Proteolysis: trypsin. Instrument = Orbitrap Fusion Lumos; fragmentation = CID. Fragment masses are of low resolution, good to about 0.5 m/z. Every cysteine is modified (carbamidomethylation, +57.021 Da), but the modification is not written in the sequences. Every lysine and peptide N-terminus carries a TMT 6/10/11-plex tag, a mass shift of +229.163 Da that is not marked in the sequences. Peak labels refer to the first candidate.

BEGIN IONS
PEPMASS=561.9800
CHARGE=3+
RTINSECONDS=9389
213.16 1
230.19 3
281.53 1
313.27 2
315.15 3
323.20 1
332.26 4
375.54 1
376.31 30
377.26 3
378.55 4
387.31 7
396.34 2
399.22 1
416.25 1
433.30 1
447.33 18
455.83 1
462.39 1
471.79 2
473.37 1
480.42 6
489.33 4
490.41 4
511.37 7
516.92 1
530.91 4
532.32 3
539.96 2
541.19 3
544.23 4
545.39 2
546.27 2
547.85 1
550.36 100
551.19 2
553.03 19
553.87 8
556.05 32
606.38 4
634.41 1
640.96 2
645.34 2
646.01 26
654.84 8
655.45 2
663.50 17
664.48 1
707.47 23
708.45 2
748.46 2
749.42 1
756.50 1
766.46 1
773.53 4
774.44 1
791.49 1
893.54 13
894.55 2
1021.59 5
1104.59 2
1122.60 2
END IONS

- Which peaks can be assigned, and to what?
  332.26: y3^2
376.31: y1
377.26: y1 isotope
396.34: y4^2
447.33: b6^2
480.42: y5-H2O^2
511.37: b7^2
553.03: b8-H2O^2
556.05: precursor-H2O^3
646.01: b9-H2O^2
654.84: b9^2
663.50: y3
664.48: y3 isotope
707.47: b5
708.45: b5 isotope
773.53: y4-H2O
774.44: y4-H2O isotope
893.54: b6
894.55: b6 isotope
1021.59: b7
1122.60: b8

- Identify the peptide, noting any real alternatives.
  TTGAFWQTWK (prob. 0.99)